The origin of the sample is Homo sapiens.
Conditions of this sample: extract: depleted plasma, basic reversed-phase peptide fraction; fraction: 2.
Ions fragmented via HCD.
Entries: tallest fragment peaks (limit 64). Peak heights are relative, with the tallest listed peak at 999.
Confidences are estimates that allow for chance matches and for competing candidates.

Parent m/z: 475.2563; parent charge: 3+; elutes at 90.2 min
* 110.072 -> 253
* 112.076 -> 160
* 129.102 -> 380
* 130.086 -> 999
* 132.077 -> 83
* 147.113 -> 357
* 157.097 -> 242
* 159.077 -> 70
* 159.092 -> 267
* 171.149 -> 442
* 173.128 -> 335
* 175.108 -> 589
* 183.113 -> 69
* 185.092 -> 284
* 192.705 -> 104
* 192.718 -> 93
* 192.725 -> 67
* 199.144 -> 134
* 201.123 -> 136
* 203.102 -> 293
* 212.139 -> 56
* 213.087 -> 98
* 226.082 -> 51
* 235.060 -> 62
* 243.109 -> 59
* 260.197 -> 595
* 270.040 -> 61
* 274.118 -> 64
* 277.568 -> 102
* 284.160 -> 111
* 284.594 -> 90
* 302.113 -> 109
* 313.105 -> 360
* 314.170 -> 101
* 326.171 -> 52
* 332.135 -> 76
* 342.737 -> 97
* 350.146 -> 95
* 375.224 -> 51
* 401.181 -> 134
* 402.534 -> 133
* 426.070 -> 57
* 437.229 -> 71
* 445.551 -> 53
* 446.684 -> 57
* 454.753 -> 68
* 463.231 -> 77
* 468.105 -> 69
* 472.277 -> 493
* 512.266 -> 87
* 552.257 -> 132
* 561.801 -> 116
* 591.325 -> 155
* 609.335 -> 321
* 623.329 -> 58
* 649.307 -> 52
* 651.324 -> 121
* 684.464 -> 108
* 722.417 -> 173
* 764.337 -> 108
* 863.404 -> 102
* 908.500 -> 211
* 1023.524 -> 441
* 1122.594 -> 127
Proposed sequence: TTVVDWIHPDLK (confident)
PTMs: none
Chemical formula: C66H102N16O19
Calculated mass: 1422.7507 Da
Share of listed intensity explained: 75%
Cleavages seen: 10 of 11
Precursor neutral mass: 1422.747 Da
Assigned peaks: y1-NH3 130.086, y2 260.197, a2 175.108, y4 472.277, int(VV-CO) 171.149, y8 1023.524, y1-H2O 129.102, y1 147.113, int(TV-CO) 173.128, y5 609.335, b2 203.102, b2-H2O 185.092, Imm-W 159.092, Imm-H 110.072, y7 908.500, y6 722.417, y5-H2O 591.325, int(TV) 201.123, int(VV) 199.144, int(VDW) 401.181, int(DWIH) 552.257, y9 1122.594, y9²⁺ 561.801, b3-H2O 284.160, int(DW) 302.113, int(VVD) 314.170, int(PD) 213.087, int(HPD) 350.146, y8²⁺ 512.266, int(IHPD) 463.231, int(WIH) 437.229, int(TV-H2O) 183.113, y7²⁺ 454.753, int(DW-CO) 274.118, int(PDL) 326.171, y3 375.224